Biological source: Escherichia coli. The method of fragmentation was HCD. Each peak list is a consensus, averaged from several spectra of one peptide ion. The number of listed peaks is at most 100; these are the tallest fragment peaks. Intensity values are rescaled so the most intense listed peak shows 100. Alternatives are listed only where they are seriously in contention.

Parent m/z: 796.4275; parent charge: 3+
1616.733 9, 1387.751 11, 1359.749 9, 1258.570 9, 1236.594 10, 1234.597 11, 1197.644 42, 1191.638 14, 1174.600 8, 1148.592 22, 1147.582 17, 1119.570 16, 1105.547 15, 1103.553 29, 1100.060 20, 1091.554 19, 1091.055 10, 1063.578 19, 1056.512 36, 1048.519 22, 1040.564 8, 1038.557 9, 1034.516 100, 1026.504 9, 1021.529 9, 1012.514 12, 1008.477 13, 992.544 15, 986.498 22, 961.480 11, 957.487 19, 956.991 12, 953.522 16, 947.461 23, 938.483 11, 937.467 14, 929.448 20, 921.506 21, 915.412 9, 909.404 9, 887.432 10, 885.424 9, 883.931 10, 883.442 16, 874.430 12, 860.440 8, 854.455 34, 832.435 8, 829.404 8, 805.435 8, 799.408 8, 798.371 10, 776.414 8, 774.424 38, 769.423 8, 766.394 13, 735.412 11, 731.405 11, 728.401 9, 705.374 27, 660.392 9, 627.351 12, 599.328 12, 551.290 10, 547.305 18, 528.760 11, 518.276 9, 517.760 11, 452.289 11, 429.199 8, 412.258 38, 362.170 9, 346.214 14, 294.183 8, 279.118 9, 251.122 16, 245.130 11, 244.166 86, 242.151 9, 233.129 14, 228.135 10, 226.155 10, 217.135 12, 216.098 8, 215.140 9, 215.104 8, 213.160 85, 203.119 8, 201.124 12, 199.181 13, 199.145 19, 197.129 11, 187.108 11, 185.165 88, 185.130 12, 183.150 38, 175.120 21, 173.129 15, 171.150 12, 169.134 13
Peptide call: VILPLLQNM(+15.99)LSDPYFSQPAPK
Chance of being right: 0.90
Mods: oxidation on M9
Formula: C111H175N25O31S
Order not shown by the fragments: V1-I2, L3-L10, S11-D12, S16-Q17, P18-A19, P20-K21
Peak annotations: 244.166 [y2]; 412.258 [y4]; 627.351 [y6]; 774.424 [y7]; 937.467 [y8]; 1034.516 [y9]; 517.760 [y9^2+]; 1236.594 [y11]; 213.160 [b2]; 226.155 [y2-H2O]; 185.165 [a2]; 452.289 [int. PLLQ]; 938.483 [y8 M+1]